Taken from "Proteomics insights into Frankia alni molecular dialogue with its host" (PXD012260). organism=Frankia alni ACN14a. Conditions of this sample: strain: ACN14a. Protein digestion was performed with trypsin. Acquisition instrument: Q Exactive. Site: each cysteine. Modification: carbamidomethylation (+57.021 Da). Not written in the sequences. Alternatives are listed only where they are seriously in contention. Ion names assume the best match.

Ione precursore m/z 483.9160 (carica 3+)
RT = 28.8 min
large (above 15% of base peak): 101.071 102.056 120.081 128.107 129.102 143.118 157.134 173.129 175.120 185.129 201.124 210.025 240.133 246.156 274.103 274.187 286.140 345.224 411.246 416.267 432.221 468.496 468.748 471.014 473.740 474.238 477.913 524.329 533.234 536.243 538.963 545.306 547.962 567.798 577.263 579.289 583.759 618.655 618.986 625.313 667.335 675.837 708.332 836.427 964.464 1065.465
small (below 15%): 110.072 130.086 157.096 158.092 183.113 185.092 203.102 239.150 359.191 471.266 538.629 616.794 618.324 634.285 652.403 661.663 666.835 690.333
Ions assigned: 175.120 -> y1 +R, 246.156 -> y2 +A, 432.221 -> y4 +GE, 579.289 -> y5 +F, 708.332 -> y6 +E, 836.427 -> y7 +K, 567.798 -> y10++ +GLQ, 625.313 -> y11++ +D, 675.837 -> y12++ +T, 201.124 -> b2 +VT, 158.092 -> y1-NH3, 473.740 -> y8-H2O++, 474.238 -> y8-NH3++, 616.794 -> y11-NH3++, 666.835 -> y12-H2O++, 183.113 -> b2-H2O, 173.129 -> a2, 477.913 -> parent-H2O+++, 274.103 -> int(TDG), 286.140 -> int(DGL), 101.071 -> imm(Q), 102.056 -> imm(E), 120.081 -> imm(F), 667.335 -> y12-H2O++ isotope
Leading candidate: VTDGLQKEFGEAR
Certainty: 0.99
Monoisotopic mass: 1448.7260 Da; Mass error: +0.1 ppm; Matched intensity: 52%; Bond coverage: 9 of 12; From protein: Pyruvate dehydrogenase E1 component, beta subunit (FRAAL0070, Q0RUI7); Order taken from the database: G4-Q6, G10-E11